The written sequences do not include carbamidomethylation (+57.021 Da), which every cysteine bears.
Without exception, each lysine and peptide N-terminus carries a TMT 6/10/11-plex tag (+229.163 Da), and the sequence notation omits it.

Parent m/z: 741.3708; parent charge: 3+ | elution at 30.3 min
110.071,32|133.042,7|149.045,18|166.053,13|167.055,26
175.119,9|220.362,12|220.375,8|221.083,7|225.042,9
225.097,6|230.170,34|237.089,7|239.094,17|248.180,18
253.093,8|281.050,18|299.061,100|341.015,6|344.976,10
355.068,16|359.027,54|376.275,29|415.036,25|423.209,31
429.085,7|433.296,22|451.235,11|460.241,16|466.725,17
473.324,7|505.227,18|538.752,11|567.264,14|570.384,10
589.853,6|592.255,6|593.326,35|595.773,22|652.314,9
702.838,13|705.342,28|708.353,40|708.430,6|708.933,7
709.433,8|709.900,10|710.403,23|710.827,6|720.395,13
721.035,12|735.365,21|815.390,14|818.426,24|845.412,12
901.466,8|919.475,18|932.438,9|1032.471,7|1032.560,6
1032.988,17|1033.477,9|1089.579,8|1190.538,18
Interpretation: CDSLITLGGGSSHDCGK
Match confidence: confident, 99%
Modified residues: only the fixed ones
Bonds covered: 14 of 16
Protein: Iron-containing alcohol dehydrogenase (DQK91_21595, A0A6P1Z9T4)
Location: 93-109
Organism: Oceanidesulfovibrio marinus
Order not fixed by the main ion series: C1-D2, G10-S11
Peak identities:
m/z 110.071: Imm-H
m/z 133.042: Imm-C(cam)
m/z 225.097: int SH
m/z 230.170: whole tag
m/z 253.093: int HD
m/z 376.275: y1
m/z 423.209: y5^2
m/z 433.296: y2
m/z 466.725: y6^2
m/z 505.227: b2
m/z 538.752: y8^2
m/z 567.264: y9^2
m/z 592.255: b3
m/z 593.326: y3
m/z 595.773: y10^2
m/z 652.314: y11^2
m/z 702.838: y12^2
m/z 705.342: b4
m/z 708.353: y4
m/z 735.365: prec-18^3
m/z 815.390: b14^2
m/z 818.426: b5
m/z 845.412: y5
m/z 901.466: b6-18
m/z 919.475: b6
m/z 932.438: y6
m/z 1032.560: b7
m/z 1089.579: b8
m/z 1190.538: y10

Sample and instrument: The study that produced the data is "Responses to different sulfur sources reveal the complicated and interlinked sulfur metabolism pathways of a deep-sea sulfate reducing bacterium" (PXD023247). The sample was taken from Oceanidesulfovibrio marinus. The sample: run type: fraction series; strain: CS1; material: cells. The protein sample was treated with trypsin for digestion. Instrument and fragmentation method: Q Exactive Plus, HCD.